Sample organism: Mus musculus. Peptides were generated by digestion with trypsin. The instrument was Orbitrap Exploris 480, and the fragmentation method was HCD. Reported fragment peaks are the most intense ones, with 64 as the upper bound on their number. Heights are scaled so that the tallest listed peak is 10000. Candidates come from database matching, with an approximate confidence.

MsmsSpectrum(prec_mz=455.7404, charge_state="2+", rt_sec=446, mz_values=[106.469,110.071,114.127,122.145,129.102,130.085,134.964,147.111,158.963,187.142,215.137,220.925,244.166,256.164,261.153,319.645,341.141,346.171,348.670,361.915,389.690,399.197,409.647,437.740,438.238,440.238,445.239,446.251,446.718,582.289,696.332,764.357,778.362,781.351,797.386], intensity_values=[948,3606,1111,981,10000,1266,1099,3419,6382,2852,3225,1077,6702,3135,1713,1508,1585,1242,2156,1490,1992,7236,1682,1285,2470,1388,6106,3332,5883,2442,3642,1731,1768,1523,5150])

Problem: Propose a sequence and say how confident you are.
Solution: ITNHPSNK (0.99)

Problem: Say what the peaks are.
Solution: 110.071 -> immonium H, 129.102 -> y1-H2O, 130.085 -> y1-NH3, 147.111 -> y1, 187.142 -> a2, 215.137 -> b2, 261.153 -> y2, 348.670 -> y6 2+, 399.197 -> y7 2+, 445.239 -> y4, 582.289 -> y5, 696.332 -> y6, 764.357 -> b7, 797.386 -> y7

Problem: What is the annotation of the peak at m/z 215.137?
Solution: What appears at m/z 215.137 is b2, namely the first 2 residues (IT), charge 1+.